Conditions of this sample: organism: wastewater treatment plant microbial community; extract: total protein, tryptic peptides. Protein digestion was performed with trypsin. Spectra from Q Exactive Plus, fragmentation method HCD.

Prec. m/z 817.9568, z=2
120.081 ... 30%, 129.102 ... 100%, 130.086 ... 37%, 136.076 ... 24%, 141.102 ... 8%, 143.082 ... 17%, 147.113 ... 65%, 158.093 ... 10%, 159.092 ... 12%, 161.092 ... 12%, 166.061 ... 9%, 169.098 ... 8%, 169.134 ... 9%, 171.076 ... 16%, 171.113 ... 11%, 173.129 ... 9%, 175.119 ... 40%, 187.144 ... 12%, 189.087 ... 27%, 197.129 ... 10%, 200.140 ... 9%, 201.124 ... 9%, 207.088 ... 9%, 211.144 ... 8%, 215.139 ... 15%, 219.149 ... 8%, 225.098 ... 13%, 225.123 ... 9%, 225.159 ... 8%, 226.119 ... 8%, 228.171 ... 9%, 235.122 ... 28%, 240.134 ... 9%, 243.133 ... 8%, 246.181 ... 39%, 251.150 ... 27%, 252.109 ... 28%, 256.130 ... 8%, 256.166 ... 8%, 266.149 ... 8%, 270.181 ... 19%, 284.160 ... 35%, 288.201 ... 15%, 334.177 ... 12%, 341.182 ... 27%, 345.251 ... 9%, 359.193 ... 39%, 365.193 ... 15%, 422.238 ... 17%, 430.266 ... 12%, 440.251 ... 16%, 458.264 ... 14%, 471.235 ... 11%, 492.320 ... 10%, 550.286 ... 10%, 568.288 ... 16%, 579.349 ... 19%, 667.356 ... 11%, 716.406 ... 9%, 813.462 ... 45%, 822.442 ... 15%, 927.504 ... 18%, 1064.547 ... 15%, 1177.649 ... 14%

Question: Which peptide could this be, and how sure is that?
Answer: STLGVLHNPHSFVVK (confidence 0.99)

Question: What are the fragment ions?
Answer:
F immonium 120.081
y1-H2O 129.102
y1-NH3 130.086
y1 147.113
a2 161.092
b2-H2O 171.076
int(LG) 171.113
int(TL-CO) 187.144
b2 189.087
int(TL-H2O) 197.129
int(HS-H2O) 207.088
int(TL) 215.139
int(HS) 225.098
y2-H2O 228.171
y2 246.181
int(LH) 251.150
int(HN) 252.109
int(LGV) 270.181
b3-H2O 284.160
int(SFV) 334.177
b4-H2O 341.182
y3 345.251
b4 359.193
int(LHN) 365.193
a5 430.266
b5-H2O 440.251
b5 458.264
int(HSFV) 471.235
y4 492.320
int(PHSFV) 568.288
y5 579.349
int(PHSFVV) 667.356
y6 716.406
y7 813.462
b8 822.442
y8 927.504
y10 1177.649